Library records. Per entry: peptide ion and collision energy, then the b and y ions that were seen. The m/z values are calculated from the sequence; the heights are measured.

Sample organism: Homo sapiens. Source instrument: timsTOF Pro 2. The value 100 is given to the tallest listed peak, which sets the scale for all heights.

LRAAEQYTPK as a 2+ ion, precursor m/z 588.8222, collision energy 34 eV
-----
'244.1656' '100' [y2]
'270.1924' '34' [b2]
'541.3093' '82' [b5]
'669.3679' '19' [b6]
'832.4312' '31' [b7]
'933.4789' '5' [b8]
-----

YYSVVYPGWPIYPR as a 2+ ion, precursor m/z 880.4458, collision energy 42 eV
-----
'327.1339' '49' [b2]
'414.1660' '31' [b3]
'513.2344' '100' [b4]
'548.3191' '40' [y4]
'612.3028' '36' [b5]
'645.3719' '56' [y5]
'775.3661' '76' [b6]
'831.4512' '34' [y6]
'888.4727' '39' [y7]
'985.5254' '96' [y8]
'1115.5197' '22' [b9]
'1148.5887' '32' [y9]
'1247.6571' '13' [y10]
'1325.6565' '23' [b11]
'1346.7256' '32' [y11]
'1433.7576' '43' [y12]
-----

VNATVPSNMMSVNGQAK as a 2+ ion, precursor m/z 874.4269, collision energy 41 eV
-----
'214.1186' '73' [b2]
'285.1557' '54' [b3]
'386.2034' '63' [b4]
'403.2299' '61' [y4]
'485.2718' '93' [b5]
'517.2729' '68' [y5]
'616.3413' '50' [y6]
'703.3734' '64' [y7]
'834.4138' '40' [y8]
'965.4543' '33' [y9]
'1045.4805' '34' [b10]
'1079.4972' '100' [y10]
'1166.5293' '26' [y11]
'1231.5809' '41' [b12]
'1263.5820' '76' [y12]
'1362.6504' '55' [y13]
-----

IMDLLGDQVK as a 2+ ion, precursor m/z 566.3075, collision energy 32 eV
-----
'360.1588' '46' [b3]
'374.2398' '28' [y3]
'473.2428' '25' [b4]
'489.2668' '42' [y4]
'546.2882' '100' [y5]
'586.3269' '64' [b5]
'659.3723' '38' [y6]
'772.4564' '60' [y7]
'887.4833' '100' [y8]
'1018.5237' '18' [y9]
-----

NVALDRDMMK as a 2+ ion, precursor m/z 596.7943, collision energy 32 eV
-----
'214.1186' '84' [b2]
'285.1557' '6' [b3]
'409.1938' '45' [y3]
'680.3218' '70' [y5]
'784.3948' '100' [b7]
'908.4329' '91' [y7]
'915.4353' '39' [b8]
'979.4700' '52' [y8]
'1046.4757' '48' [b9]
-----

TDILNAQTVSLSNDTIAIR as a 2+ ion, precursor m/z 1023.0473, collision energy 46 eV
-----
'802.4418' '100' [y7]
'889.4738' '60' [y8]
'956.5048' '57' [b9]
'1002.5579' '53' [y9]
'1089.5898' '35' [y10]
'1188.6583' '83' [y11]
'1289.7059' '56' [y12]
'1602.8446' '41' [y15]
-----

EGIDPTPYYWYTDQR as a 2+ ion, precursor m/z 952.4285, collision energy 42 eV
-----
'300.1554' '35' [b3]
'303.1775' '37' [y2]
'415.1823' '100' [b4]
'512.2351' '47' [b5]
'519.2521' '71' [y4]
'613.2828' '57' [b6]
'682.3155' '83' [y5]
'710.3356' '39' [b7]
'868.3948' '58' [y6]
'873.3989' '33' [b8]
'1031.4581' '53' [y7]
'1036.4622' '42' [b9]
'1194.5215' '30' [y8]
'1222.5415' '32' [b10]
'1291.5742' '36' [y9]
'1385.6049' '26' [b11]
'1489.6747' '17' [y11]
'1604.7017' '4' [y12]
-----

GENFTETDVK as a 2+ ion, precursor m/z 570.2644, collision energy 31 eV
-----
'591.2985' '62' [y5]
'692.3461' '37' [y6]
'839.4146' '78' [y7]
'953.4575' '100' [y8]
'993.4160' '70' [b9]
-----

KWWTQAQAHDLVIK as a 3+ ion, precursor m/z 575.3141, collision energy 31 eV
-----
'398.2398' '69' [y7^2+]
'465.2350' '47' [b7^2+]
'587.3763' '82' [y5]
'612.3408' '45' [y11^2+]
'683.3386' '100' [b11^2+]
'705.3804' '70' [y12^2+]
'724.4352' '90' [y6]
'732.8727' '75' [b12^2+]
'795.4723' '90' [y7]
'798.4201' '76' [y13^2+]
'1223.6743' '39' [y11]
-----

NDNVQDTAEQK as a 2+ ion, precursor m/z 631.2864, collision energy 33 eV
-----
'230.0771' '88' [b2]
'404.2140' '100' [y3]
'576.2988' '68' [y5]
'819.3843' '87' [y7]
'918.4527' '39' [y8]
'1032.4956' '59' [y9]
-----